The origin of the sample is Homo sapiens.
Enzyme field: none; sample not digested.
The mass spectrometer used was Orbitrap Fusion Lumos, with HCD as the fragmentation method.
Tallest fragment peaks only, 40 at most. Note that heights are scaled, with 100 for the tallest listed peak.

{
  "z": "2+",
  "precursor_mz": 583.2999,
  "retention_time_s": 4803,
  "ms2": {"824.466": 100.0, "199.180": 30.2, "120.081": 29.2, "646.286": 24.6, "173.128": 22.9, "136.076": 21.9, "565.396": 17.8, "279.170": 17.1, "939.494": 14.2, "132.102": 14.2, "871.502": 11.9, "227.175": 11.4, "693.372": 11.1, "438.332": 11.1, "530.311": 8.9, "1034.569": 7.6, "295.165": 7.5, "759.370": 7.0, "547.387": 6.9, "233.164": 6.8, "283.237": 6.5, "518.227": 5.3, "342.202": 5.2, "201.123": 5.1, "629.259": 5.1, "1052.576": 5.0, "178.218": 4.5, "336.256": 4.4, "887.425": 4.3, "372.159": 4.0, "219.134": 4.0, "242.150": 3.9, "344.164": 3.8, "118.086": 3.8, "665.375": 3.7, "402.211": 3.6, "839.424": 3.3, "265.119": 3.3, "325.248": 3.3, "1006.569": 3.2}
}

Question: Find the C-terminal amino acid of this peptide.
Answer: L/I (leucine or isoleucine).

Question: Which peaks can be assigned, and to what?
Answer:
| m/z | ion |
|---|---|
| 132.102 | y1 |
| 279.170 | y2 |
| 518.227 | b4 |
| 646.286 | b5 |
| 759.370 | b6 |
| 887.425 | b7 |
| 372.159 | b3-NH3 |
| 629.259 | b5-NH3 |
| 120.081 | imm F |

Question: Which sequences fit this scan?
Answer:
  QM[Oxidation]IEQIQFI 0.98